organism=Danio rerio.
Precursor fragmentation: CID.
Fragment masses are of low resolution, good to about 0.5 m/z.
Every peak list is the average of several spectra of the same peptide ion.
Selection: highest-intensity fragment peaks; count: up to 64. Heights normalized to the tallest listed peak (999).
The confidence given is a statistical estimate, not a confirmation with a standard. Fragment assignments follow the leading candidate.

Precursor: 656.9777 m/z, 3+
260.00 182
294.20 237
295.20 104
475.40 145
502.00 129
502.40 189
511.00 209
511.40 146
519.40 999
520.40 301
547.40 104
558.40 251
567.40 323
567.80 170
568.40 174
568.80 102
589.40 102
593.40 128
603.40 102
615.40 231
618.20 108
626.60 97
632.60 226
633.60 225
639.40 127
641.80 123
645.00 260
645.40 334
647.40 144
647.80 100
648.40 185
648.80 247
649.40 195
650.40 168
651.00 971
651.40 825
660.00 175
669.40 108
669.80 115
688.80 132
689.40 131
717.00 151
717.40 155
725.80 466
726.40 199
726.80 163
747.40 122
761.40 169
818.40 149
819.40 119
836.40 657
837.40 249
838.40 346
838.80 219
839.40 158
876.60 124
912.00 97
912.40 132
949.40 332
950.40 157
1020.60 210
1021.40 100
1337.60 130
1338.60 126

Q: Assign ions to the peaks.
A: y(2) = 294.20 | y(5) = 519.40 | y(7) = 761.40 | y(8) = 876.60 | y(10) = 1020.60 | y(10)^2 = 511.00 | y(11)^2 = 567.40 | y(13)^2 = 645.40 | y(14)^2 = 688.80 | b(5) = 593.40 | b(8) = 836.40 | b(9) = 949.40 | b(9)^2 = 475.40 | b(11)^2 = 547.40 | b(13) = 1337.60 | b(13)^2 = 669.40 | b(14)^2 = 725.80 | b(17)^2 = 838.40 | b(18)^2 = 912.00 | y(6)-NH3 = 615.40 | y(10)-H2O^2 = 502.00 | b(8)-H2O = 818.40 | b(14)-H2O^2 = 717.00 | precursor-H2O^3 = 651.00 | y(5) iso1 = 520.40 | b(8) iso1 = 837.40 | b(9) iso1 = 950.40 | y(10) iso1 = 1021.40 | b(13) iso1 = 1338.60

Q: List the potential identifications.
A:
1. YDADQSGVIGSDELPGAFK: 99%

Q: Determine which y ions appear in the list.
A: y2, y5, y7, y8, y10, y11, y13 and y14.

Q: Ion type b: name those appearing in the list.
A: b5, b8, b9, b11, b13, b14, b17 and b18.

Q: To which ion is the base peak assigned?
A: m/z 519.40 = y(5); the last 5 residues (PGAFK), charge 1+.